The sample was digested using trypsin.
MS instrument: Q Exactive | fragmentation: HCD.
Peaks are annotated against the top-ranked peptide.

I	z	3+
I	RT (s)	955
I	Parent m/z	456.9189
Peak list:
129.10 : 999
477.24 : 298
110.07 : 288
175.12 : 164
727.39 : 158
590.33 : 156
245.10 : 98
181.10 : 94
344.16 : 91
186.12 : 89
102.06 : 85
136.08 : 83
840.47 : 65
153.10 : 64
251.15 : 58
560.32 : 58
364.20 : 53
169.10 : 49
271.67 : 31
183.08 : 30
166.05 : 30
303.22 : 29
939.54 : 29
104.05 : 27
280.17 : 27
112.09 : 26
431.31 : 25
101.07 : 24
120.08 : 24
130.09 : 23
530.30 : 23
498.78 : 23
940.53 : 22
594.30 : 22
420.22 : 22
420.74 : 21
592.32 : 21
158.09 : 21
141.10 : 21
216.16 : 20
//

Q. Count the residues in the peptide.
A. The peptide has 13 residues.

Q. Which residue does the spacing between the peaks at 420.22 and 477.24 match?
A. Peak-to-peak difference 57.02; matches glycine (G), residue mass 57.02.

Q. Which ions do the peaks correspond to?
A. imm. M 104.05, imm. H 110.07, imm. R-NH3 112.09, y1-NH3 158.09, b2-NH3 169.10, y1 175.12, b2 186.12, internal PM(+15.99) 245.10, internal IH 251.15, internal PM(+15.99)V 344.16, y7 2+ 364.20, y4 420.22, y8 2+ 420.74, y5 477.24, y11-CH4SO 2+ 560.32, y6 590.33, y11 2+ 592.32, y7 727.39, y8 840.47, y9 939.54

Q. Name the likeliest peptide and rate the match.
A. GKPM(+15.99)VIHLGGTSR, probability 98%

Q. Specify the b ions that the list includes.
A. b2.

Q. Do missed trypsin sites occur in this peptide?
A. No site was missed.

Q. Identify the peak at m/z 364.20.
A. The peak at m/z 364.20 comes from y7 2+, that is, the last 7 residues (HLGGTSR), charge 2+.

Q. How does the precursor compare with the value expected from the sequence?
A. The m/z calculates to 456.9187, so the error is +0.4 ppm.